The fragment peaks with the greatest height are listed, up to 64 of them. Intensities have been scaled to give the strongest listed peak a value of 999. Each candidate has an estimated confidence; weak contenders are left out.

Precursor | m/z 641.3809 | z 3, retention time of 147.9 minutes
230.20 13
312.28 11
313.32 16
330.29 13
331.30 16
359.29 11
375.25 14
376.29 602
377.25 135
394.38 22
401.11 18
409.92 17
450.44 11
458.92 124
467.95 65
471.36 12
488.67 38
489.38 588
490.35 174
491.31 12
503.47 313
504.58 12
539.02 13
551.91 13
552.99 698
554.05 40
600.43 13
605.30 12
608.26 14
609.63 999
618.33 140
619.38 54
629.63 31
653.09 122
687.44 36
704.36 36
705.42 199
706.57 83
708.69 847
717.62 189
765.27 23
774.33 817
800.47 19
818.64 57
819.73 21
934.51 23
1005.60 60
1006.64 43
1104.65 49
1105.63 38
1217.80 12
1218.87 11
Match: [TMT6plex]-EVFVTEAVLSELK[TMT6plex] 99%
PTMs: a TMT 6/10/11-plex tag on the N-terminus and a TMT 6/10/11-plex tag on K13
Precursor error: +1.6 ppm
Cleavages seen: 8 of 12
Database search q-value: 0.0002
From protein: Mago nashi-like protein (PAPYR_3505, A0ABQ8UQ87)
Organism: Paratrimastix pyriformis
Fragment ions: 376.29 (y(1)), 489.38 (y(2)), 618.33 (y(3)), 705.42 (y(4)), 818.64 (y(5)), 704.36 (b(4)), 934.51 (b(6)), 467.95 (b(6)(2+)), 1005.60 (b(7)), 503.47 (b(7)(2+)), 1104.65 (b(8)), 552.99 (b(8)(2+)), 653.09 (b(10)(2+)), 717.62 (b(11)(2+)), 774.33 (b(12)(2+)), 687.44 (y(4)-18), 458.92 (b(6)-18(2+)), 708.69 (b(11)-18(2+)), 609.63 (b(9)(2+) or y(9)(2+)), 377.25 (y(1) M+1), 490.35 (y(2) M+1), 619.38 (y(3) M+1), 706.57 (y(4) M+1), 819.73 (y(5) M+1), 1006.64 (b(7) M+1), 1105.63 (b(8) M+1)

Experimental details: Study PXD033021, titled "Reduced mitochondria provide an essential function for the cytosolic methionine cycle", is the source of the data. Species: Paratrimastix pyriformis. Protein cleavage by trypsin. MS/MS on Orbitrap Fusion, fragmentation by CID. Fragment tolerance: 0.5 m/z.